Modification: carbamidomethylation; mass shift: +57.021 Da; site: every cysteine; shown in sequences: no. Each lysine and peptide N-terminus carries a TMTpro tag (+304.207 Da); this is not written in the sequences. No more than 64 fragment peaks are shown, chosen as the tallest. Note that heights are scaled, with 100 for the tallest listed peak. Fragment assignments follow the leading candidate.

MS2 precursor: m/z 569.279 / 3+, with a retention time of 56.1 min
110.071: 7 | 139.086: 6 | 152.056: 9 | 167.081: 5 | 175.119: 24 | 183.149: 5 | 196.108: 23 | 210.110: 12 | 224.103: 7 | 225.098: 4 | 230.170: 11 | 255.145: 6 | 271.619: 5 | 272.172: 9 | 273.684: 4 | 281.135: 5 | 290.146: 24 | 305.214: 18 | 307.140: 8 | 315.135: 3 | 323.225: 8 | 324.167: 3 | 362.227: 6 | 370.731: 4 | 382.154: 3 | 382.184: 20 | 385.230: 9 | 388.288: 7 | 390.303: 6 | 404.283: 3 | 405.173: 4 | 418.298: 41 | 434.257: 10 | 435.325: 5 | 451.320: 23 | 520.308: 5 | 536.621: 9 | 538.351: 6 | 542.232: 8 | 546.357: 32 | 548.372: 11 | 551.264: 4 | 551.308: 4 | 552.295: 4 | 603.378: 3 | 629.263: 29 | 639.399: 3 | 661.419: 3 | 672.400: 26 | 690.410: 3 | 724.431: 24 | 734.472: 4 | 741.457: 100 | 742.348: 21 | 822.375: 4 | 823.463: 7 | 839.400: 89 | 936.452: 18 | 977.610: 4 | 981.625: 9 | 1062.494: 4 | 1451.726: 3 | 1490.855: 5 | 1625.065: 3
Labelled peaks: 175.12 [y1 +R], 290.15 [y2 +D], 405.17 [y3 +D], 542.23 [y4 +H], 271.62 [y4++], 629.26 [y5 +S], 315.14 [y5++], 742.35 [y6 +L], 839.40 [y7 +P], 936.45 [y8 +P], 418.30 [b1 +L], 546.36 [b2 +Q], 603.38 [b3 +G], 822.38 [y7-NH3], 1062.49 [y10-H3PO4], 672.40 [b4-H3PO4], 390.30 [a1], 536.62 [p-H3PO4+++], 225.10 [internal SH], 110.07 [imm(H)], 305.21 [whole tag]
Rank 1: LQGS[+79.9663]PPLSHDDR [near certain]
Modified residues: phosphorylation on S4; Formula: C63[13C]7H114N19[15N]2O26P; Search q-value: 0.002; Protein's organism: Mus musculus; Precursor neutral mass: 1704.815 Da; Termini: one end was not made by the enzyme; Order not fixed by the main ion series: none

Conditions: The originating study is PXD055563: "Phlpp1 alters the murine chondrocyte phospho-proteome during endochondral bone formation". This one is from Mus musculus. Proteins were proteolysed with trypsin. MS used: Orbitrap Fusion Lumos.